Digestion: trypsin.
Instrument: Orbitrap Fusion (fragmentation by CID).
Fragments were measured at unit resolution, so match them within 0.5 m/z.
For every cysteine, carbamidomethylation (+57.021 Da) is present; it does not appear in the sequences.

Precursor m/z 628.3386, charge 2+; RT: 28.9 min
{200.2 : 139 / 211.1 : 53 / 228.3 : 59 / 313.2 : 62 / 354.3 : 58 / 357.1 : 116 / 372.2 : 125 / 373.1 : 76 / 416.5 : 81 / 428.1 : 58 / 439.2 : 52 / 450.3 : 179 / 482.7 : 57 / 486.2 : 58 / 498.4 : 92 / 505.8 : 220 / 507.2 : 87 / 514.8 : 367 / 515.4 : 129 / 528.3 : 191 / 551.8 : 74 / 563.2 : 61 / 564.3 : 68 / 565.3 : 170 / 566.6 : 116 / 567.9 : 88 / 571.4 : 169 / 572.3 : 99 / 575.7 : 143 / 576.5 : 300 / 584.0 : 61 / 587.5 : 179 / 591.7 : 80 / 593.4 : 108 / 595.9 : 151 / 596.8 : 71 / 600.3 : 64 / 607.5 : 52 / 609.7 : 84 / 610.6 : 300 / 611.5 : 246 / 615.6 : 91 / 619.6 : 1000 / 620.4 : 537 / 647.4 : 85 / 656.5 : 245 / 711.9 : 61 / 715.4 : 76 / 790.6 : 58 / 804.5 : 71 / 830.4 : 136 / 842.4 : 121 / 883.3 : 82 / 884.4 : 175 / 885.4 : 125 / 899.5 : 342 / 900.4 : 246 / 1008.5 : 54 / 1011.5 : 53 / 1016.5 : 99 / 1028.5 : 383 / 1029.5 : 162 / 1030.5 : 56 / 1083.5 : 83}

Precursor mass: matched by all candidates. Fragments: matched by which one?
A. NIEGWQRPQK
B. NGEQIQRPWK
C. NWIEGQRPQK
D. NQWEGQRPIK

A, i.e. NIEGWQRPQK.

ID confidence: 0.99
Ions assigned:
ion	m/z
precursor-H2O(2+)	619.6
y8	1028.5
y8(2+)	514.8
y7	899.5
y7 13C	900.4
y5	656.5
y4	528.3
y7(2+)	450.3
b7	884.4
y9(2+)	571.4
y8 13C	1029.5
a2	200.2
y3	372.2
b7 13C	885.4
y6	842.4
b3	357.1
b5	600.3
b2	228.3
y3-H2O	354.3
y8-NH3	1011.5
b2-NH3	211.1